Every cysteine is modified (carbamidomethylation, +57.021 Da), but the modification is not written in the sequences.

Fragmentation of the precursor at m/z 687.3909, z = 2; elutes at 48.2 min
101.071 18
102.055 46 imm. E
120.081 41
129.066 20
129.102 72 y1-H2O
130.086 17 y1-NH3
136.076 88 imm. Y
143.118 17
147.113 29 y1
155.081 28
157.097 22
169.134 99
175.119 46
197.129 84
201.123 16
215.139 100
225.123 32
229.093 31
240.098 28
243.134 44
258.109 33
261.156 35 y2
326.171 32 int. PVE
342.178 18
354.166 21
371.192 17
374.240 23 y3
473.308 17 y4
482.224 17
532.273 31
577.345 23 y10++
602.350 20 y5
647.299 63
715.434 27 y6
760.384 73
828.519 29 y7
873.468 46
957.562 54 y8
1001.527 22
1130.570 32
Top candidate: YGPVELIEVLNK (prob. 99%)
Elemental formula: C64H104N14O19
Calculated monoisotopic mass: 1372.7602 Da
Precursor mass error: +5.1 ppm
Explained intensity: 34%
Bond coverage: 9 of 11
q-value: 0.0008
Protein's organism: Acetivibrio thermocellus
Termini: one end was not made by the enzyme

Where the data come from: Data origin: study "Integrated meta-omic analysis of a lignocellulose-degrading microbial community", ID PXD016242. Sample conditions: organism: SEM1b microbial consortium (Ruminiclostridium thermocellum, Coprothermobacter proteolyticus, Methanothermobacter thermautotrophicus and others); material: cells from culture; medium: spruce cellulose medium; time: 38 h. The protease here was trypsin. Which instrument and fragmentation? Q Exactive and HCD.